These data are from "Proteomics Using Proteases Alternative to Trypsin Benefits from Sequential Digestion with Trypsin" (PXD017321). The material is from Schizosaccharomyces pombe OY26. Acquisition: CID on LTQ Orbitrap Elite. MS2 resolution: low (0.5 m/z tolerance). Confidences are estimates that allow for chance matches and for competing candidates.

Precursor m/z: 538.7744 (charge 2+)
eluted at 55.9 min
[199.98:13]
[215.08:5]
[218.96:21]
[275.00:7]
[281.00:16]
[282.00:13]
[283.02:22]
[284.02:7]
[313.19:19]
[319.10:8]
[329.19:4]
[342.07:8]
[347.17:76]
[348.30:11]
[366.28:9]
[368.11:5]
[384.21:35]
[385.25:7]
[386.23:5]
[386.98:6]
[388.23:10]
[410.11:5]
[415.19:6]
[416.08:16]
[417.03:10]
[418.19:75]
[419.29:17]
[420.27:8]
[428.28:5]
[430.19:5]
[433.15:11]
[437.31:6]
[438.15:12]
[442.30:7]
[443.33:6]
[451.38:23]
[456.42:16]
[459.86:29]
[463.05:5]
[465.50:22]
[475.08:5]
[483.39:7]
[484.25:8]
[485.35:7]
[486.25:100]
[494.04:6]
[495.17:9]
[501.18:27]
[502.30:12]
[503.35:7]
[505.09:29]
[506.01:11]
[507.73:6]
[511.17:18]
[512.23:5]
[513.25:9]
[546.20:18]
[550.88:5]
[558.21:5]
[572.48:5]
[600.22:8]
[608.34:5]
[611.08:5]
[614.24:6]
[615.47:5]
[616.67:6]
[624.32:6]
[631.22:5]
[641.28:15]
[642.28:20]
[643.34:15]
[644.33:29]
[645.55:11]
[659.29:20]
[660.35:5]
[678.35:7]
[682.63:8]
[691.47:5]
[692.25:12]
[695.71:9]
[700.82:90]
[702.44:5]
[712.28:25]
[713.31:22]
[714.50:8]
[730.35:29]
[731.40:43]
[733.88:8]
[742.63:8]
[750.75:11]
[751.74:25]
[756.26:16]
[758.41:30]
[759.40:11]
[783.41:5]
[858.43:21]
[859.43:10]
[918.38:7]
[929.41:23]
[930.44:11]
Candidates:
1. TGC[+57.0215]NILAKAE (confident, 99%)
Modified residues: carbamidomethylation on C3
Chemical formula: C44H77N13O16S
Monoisotopic mass: 1075.5332 Da
Error: +1.0 ppm
Matched intensity: 37%
Backbone bonds with an ion: 8 of 9
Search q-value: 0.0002
Source protein: Cysteine synthase 1 (cys11, O59701)
Order not fixed by the main ion series: T1-G2
Fragment ions: y2 = 218.96, b3 = 319.10, y3-H2O = 329.19, y3 = 347.17, b4-H2O = 415.19, b4-NH3 = 416.08, y4 = 418.19, y4 iso1 = 419.29, b4 = 433.15, y8^2 = 459.86, y5-H2O = 513.25, b5 = 546.20, b6-H2O = 641.28, b6-NH3 = 642.28, y6 = 644.33, b6 = 659.29, b6 iso1 = 660.35, b7-H2O = 712.28, b7 = 730.35, y7 = 758.41, y7 iso1 = 759.40, b8 = 858.43, b8 iso1 = 859.43, y8 = 918.38, b9 = 929.41, b9 iso1 = 930.44